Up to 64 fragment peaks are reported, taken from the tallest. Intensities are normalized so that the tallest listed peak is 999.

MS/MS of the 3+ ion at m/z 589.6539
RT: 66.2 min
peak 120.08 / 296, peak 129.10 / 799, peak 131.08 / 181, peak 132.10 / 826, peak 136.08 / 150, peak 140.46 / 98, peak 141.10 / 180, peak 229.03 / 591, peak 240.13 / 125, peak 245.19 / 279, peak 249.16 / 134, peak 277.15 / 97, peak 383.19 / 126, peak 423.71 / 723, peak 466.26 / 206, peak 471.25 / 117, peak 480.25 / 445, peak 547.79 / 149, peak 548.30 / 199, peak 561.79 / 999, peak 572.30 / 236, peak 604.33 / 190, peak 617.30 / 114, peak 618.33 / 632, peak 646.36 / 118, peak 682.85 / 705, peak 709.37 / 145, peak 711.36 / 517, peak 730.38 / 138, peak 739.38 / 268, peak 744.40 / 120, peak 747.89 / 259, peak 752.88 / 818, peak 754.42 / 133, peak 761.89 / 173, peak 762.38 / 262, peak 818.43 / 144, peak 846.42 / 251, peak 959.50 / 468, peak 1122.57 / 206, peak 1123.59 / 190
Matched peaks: {"y1": 132.10, "imm(Y)": 136.08, "y2": 245.19, "b7++": 423.71, "b8-H2O++": 471.25, "b8++": 480.25, "b9++": 561.79, "b5": 572.30, "b10++": 618.33, "b11++": 682.85, "b6": 709.37, "b12++": 711.36, "b13-H2O++": 752.88, "b13++": 761.89, "b14++": 818.43, "b7": 846.42, "b8": 959.50, "b9": 1122.57}
Hits: {"KALSD[+57.0215]HHIYLEGTLL": "30%", "[+57.0215]-KALSDHHIYLEGTLL": "20%", "KALSDH[+57.0215]HIYLEGTLL": "15%", "anything else": "35%"}

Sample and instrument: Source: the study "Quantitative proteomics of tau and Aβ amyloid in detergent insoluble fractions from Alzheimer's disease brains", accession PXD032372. Sample organism: Homo sapiens. Peptides were generated by digestion with Lys-N. Peptides were fragmented with HCD and the spectra were recorded on Orbitrap Eclipse.